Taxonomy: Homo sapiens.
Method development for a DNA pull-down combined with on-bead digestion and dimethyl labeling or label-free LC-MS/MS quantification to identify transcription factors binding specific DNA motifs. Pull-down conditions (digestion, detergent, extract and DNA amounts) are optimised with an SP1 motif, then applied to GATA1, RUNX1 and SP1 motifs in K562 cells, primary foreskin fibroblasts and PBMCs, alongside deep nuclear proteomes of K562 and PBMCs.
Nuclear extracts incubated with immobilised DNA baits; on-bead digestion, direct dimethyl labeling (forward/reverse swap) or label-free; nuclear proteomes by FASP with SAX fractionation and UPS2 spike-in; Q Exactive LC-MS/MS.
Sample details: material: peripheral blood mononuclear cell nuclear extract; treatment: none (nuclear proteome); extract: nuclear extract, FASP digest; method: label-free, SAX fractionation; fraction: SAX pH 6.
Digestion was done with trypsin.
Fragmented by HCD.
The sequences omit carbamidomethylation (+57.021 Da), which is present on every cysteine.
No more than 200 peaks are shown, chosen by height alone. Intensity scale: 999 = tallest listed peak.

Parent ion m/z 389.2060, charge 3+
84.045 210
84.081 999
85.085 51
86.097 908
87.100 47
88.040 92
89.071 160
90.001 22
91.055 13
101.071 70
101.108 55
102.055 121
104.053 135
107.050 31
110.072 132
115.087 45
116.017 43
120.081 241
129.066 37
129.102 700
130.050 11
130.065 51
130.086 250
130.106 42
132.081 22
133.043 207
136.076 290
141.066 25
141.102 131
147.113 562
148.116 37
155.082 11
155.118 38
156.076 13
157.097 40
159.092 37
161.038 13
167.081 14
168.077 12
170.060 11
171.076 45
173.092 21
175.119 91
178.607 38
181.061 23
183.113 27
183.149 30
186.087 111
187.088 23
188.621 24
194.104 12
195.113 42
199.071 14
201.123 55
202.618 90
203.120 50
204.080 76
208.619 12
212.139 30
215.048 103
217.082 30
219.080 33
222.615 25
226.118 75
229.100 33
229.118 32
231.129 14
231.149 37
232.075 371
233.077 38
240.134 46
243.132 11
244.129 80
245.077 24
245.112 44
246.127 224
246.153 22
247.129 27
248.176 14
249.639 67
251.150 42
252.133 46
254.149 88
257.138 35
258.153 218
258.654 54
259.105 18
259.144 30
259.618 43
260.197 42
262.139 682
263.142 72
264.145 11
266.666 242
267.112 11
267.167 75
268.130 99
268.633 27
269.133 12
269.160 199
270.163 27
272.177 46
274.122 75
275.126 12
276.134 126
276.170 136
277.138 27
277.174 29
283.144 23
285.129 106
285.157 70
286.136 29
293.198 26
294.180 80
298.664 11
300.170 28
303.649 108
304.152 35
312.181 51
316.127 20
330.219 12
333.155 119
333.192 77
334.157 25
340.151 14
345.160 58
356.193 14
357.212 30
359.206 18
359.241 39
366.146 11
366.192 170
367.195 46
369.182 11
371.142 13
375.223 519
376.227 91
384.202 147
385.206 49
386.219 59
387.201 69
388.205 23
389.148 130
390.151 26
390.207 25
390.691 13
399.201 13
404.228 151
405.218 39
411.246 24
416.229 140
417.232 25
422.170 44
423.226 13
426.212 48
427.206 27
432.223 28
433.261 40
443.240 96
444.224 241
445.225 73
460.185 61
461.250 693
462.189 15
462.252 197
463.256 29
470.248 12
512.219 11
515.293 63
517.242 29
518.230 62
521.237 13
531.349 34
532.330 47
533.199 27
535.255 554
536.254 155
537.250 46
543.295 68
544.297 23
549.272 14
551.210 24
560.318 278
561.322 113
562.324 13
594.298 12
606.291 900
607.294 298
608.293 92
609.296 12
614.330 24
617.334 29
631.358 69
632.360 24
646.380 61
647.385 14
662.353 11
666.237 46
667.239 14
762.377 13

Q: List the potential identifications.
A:
* KFQGVACLDK (very high, 99%)

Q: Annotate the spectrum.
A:
mz,ion
84.08,imm K-17
86.10,imm L/I
606.29,y5
129.10,y1-18
461.25,b4
262.14,y2
147.11,y1
535.26,y4
375.22,y3
232.08,internal AC
607.29,y5 iso1
560.32,b5
130.09,y1-17
120.08,imm F
444.22,b4-17
246.13,internal CL-28
84.05,imm Q-17
133.04,imm C(cam)
462.25,b4 iso1
536.25,y4 iso1
404.23,b3
276.17,b2
389.15,internal CLD
276.13,internal FQ
333.16,internal FQG
561.32,b5 iso1
186.09,internal QG
303.65,y5^2
268.13,y4^2
443.24,b4-18
88.04,imm D
608.29,y5 iso2
376.23,y3 iso1
202.62,b3^2
244.13,y2-18
204.08,internal AC-28
274.12,internal CL
445.23,b4-17 iso1
263.14,y2 iso1
101.07,imm Q
285.16,internal QGV
631.36,b6
387.20,b3-17
543.30,b5-17
518.23,y4-17
460.19,internal ACLD
386.22,b3-18
345.16,internal ACL
101.11,a1
201.12,internal LD-28
85.09,imm K-17 iso1
203.12,b3^2 iso1
87.10,imm L/I iso1
245.11,y2-17
259.62,y4-17^2
157.10,internal GV
233.08,internal AC iso1
148.12,y1 iso1
304.15,y5^2 iso1
229.12,internal LD
357.21,y3-18
259.14,b2-17
517.24,y4-18
277.17,b2 iso1
463.26,b4 iso2
432.22,internal FQGV
277.14,internal FQ iso1
247.13,internal CL-28 iso1
268.63,y4^2 iso1
390.15,internal CLD iso1
334.16,internal FQG iso1
222.62,b4-17^2
614.33,b6-17
632.36,b6 iso1
544.30,b5-17 iso1
187.09,internal QG iso1
388.21,b3-17 iso1
231.13,b4^2
248.18,a2
356.19,internal QGVA
562.32,b5 iso2
762.38,y7
609.30,y5 iso3
275.13,internal CL iso1
194.10,b3-17^2
269.13,y4^2 iso2
264.15,y2 iso2
Looks chimeric with: HFVLDECDK (3+), giving b3 384.20, y3 422.17, y4 551.21, y5 666.24